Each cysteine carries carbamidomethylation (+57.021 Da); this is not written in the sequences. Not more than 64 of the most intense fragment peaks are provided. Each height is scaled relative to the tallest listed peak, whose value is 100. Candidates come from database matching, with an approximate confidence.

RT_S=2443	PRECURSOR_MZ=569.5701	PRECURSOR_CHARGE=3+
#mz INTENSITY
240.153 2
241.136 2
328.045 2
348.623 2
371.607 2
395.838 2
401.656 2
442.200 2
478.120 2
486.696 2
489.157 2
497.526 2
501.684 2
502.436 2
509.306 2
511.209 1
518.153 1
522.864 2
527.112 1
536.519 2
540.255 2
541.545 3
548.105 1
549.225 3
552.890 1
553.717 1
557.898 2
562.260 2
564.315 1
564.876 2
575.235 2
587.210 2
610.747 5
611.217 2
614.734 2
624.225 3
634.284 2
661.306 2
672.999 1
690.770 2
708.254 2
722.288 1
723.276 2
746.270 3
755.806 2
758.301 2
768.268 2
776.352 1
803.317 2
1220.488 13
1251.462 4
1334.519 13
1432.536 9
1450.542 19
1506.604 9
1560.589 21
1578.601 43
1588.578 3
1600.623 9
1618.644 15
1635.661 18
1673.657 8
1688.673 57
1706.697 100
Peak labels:
1706.697  precursor
1578.601  y_15
1560.589  y_15-H2O
1450.542  y_14
1220.488  y_12
1600.623  b_15-NH3
1432.536  y_14-H2O
634.284  b_5
776.352  b_7
Interpretation: KQDDFAAEVASMTGQA with a calcium ion in place of two protons (+37.947 Da) (unlocalised) 25%

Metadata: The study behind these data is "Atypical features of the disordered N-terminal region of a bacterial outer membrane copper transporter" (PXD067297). In terms of species, the sample is from Caulobacter vibrioides NA1000. Recorded for this sample: strain: NA1000; medium: PYE. Peptides were generated by digestion with trypsin. The mass spectrometer used for acquisition was timsTOF Pro.